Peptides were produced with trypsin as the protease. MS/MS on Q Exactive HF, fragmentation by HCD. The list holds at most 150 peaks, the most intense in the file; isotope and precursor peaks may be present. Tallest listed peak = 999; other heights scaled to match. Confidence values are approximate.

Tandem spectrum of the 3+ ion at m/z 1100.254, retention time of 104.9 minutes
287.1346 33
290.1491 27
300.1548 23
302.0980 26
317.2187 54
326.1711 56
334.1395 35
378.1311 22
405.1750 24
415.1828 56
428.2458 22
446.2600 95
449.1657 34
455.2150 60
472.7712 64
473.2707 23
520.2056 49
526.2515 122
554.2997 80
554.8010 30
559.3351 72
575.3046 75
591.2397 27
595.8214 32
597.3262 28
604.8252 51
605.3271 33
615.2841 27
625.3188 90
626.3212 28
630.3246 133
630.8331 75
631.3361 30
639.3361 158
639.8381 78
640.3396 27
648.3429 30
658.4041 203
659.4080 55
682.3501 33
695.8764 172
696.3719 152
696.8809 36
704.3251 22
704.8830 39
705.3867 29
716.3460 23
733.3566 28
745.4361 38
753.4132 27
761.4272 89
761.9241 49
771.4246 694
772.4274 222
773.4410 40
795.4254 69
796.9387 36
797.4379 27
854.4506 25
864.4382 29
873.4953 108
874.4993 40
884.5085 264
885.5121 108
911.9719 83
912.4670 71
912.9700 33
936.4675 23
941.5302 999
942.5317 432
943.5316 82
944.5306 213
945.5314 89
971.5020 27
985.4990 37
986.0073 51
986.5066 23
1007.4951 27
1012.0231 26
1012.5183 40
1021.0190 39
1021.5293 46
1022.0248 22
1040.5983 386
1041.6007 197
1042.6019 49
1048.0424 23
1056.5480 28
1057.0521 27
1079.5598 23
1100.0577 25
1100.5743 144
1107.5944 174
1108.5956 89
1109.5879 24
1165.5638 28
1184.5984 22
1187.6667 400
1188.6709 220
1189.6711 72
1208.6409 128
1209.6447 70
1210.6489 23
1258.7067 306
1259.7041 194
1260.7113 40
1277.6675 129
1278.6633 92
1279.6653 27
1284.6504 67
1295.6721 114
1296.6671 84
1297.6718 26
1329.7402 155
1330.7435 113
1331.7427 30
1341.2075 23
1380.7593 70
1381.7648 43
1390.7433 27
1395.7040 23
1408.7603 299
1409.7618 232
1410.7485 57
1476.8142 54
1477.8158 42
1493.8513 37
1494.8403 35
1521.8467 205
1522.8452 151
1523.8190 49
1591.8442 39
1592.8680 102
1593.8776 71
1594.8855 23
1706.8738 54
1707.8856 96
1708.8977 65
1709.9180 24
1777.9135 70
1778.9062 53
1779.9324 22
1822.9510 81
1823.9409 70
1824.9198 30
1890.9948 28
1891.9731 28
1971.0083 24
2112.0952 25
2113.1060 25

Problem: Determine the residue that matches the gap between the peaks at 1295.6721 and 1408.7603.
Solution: The step is 113.0882; leucine or isoleucine (L/I) has residue mass 113.0841 and matches it.

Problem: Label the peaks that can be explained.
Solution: y9 at 941.5302; y7 at 771.4246; y9 iso1 at 942.5317; y11 at 1187.6667; y10 at 1040.5983; y12 at 1258.7067; b13 at 1408.7603; y8 at 884.5085; b13 iso1 at 1409.7618; y7 iso1 at 772.4274; y11 iso1 at 1188.6709; b9 at 944.5306; b14 at 1521.8467; b6 at 658.4041; y10 iso1 at 1041.6007; y12 iso1 at 1259.7041; b10 at 1107.5944; b13-H2O 2+ at 695.8764; b12-H2O 2+ at 639.3361; y13 at 1329.7402; b13-H2O 2+ iso1 at 696.3719; b14 iso1 at 1522.8452; y24 2+ at 1277.6675; b11 at 1208.6409; PVEEA internal at 526.2515; b12 at 1295.6721; y13 iso1 at 1330.7435; y8 iso1 at 885.5121; b8 at 873.4953; b15 at 1592.8680; b16 at 1707.8856; y4 at 446.2600; PVEEAV internal at 625.3188; b10 iso1 at 1108.5956; b14 2+ at 761.4272; b9 iso1 at 945.5314; b12 iso1 at 1296.6671; b17 2+ at 911.9719; y9 iso2 at 943.5316; b17 at 1822.9510; b10 2+ at 554.2997; b12-H2O 2+ iso1 at 639.8381; y5 at 575.3046; b5 at 559.3351; y11 iso2 at 1189.6711; b15 iso1 at 1593.8776; b17 2+ iso1 at 912.4670; a13 at 1380.7593; b11 iso1 at 1209.6447; b17 iso1 at 1823.9409; y17 at 1777.9135; b16 iso1 at 1708.8977; b9 2+ at 472.7712; PVEE internal at 455.2150; PVE internal at 326.1711; IADD internal at 415.1828; b6 iso1 at 659.4080; y14 at 1476.8142; y16 at 1706.8738; y3 at 317.2187; y17 iso1 at 1778.9062; b11 2+ at 604.8252; b18 2+ iso1 at 986.0073; b14 2+ iso1 at 761.9241; y10 iso2 at 1042.6019; b19 2+ iso1 at 1021.5293; a13 iso1 at 1381.7648; y14 iso1 at 1477.8158; y12 iso2 at 1260.7113; b19-NH3 2+ at 1012.5183; b8 iso1 at 874.4993; b19 2+ at 1021.0190; b13 2+ at 704.8830; y15 at 1591.8442; b7 at 745.4361; b18 2+ at 985.4990; a14 at 1493.8513; b15 2+ at 796.9387; DFA internal at 334.1395; ADDF internal at 449.1657; SQA internal at 287.1346; b11 2+ iso1 at 605.3271; b17 2+ iso2 at 912.9700; b11-H2O 2+ at 595.8214; b10 2+ iso1 at 554.8010; b12 2+ at 648.3429; y13 iso2 at 1331.7427; b13 2+ iso1 at 705.3867; PVEEAV internal iso1 at 626.3212; y18 at 1890.9948; b20 2+ at 1056.5480; b12-H2O 2+ iso2 at 640.3396; y7-H2O at 753.4132; AFA internal at 290.1491; b13-H2O at 1390.7433; b20 2+ iso1 at 1057.0521; b15 2+ iso1 at 797.4379; b19-H2O 2+ at 1012.0231; ADD internal at 302.0980; b12 iso2 at 1297.6718; b16 2+ at 854.4506; b20 at 2112.0952; b20 iso1 at 2113.1060; DFAA internal at 405.1750; b20-NH3 2+ at 1048.0424; b18 2+ iso2 at 986.5066; IAD internal at 300.1548; b11 iso2 at 1210.6489; b9 2+ iso1 at 473.2707; b15 iso2 at 1594.8855; DDF internal at 378.1311; b19 2+ iso2 at 1022.0248; b4-H2O at 428.2458

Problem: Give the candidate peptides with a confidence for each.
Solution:
- RAFALVSQAYTSIIADDFAAFVGLPVEEAVK (confident)

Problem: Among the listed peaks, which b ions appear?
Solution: b5, b6, b7, b8, b9, b10, b11, b12, b13, b14, b15, b16, b17, b18, b19 and b20.

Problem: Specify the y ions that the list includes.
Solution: y3, y4, y5, y7, y8, y9, y10, y11, y12, y13, y14, y15, y16, y17, y18 and y24.